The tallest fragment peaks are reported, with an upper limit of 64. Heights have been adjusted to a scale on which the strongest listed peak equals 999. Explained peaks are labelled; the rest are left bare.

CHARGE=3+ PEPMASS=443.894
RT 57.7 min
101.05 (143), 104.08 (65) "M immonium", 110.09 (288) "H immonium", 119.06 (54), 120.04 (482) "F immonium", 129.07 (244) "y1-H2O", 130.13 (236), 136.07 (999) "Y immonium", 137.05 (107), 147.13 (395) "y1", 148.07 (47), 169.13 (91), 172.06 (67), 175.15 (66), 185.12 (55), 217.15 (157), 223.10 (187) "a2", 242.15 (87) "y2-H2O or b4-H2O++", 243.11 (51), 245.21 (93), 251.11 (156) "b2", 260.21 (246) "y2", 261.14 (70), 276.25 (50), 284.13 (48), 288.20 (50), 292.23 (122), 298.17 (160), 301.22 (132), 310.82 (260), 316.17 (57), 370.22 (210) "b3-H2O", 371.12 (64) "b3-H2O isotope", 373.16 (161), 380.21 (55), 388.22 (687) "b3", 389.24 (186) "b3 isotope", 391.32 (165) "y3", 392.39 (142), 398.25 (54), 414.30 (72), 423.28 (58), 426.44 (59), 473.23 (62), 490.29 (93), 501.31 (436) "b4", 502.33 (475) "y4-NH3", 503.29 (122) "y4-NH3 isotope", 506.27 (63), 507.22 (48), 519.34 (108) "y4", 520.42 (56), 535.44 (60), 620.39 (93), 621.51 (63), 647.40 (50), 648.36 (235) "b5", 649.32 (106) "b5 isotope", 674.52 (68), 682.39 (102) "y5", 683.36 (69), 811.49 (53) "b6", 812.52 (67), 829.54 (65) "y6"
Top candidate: SYHIFYQMIK - confident, 99%
Modifications: none
Calculated monoisotopic mass: 1328.6587 Da
Bond coverage: 8 of 9
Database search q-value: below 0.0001
Observed mass: 1328.660 Da
Order not fixed by the main ion series: S1-Y2

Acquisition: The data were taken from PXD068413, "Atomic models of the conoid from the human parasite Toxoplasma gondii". Organism of origin: Toxoplasma gondii. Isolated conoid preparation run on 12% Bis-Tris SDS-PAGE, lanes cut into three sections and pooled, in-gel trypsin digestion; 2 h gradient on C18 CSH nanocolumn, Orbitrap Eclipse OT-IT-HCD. Digestion was done with trypsin. Mass spectrometer used: Orbitrap Eclipse. Low-resolution MS/MS; allow 0.5 m/z on fragment masses.